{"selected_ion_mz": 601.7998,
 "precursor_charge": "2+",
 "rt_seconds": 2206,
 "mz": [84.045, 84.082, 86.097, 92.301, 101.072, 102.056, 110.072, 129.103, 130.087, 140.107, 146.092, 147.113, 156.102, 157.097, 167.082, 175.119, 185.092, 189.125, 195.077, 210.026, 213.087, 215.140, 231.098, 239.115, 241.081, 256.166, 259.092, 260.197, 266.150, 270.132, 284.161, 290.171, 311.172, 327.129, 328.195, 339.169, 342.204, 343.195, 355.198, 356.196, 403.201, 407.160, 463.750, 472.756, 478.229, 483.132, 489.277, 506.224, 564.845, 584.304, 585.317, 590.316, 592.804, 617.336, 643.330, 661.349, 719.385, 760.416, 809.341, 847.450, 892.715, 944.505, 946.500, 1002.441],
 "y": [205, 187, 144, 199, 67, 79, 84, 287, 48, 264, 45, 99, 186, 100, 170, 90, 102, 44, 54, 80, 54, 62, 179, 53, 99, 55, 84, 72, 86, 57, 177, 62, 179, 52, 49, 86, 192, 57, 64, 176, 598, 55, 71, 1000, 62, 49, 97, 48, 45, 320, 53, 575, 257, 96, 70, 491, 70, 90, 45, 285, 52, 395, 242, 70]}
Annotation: y1 147.113, y6 590.316, y7 661.349, y8 760.416, y9 847.450, y10 944.505, y10²⁺ 472.756, b2 259.092, y1-H2O 129.103, y1-NH3 130.087, y10-H2O²⁺ 463.750, b2-H2O 241.081, a1 102.056, a2 231.098, internal-PSV-H2O 266.150, internal-PSV 284.161, internal-PSVA 355.198, immonium E-H2O 84.045, immonium K-NH3 84.082
Proposed peptide: EEPSVAPTSTGK - confident, 99%
Modifications: none
Theoretical neutral mass: 1201.5826 Da
Error: +2.0 ppm
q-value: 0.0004
From protein: NADH dehydrogenase [ubiquinone] 1 alpha subcomplex assembly factor 2 (Ndufaf2, Q59J78)
Protein's organism: Mus musculus
Measured neutral mass: 1201.585 Da

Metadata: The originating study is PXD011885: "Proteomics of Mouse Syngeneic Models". Source species: Mus musculus. Recorded for this sample: strain: MC38; tumor type: colorectal cancer; extract: membrane-enriched fraction. The digest was prepared with trypsin. Data were collected with HCD fragmentation on Q Exactive.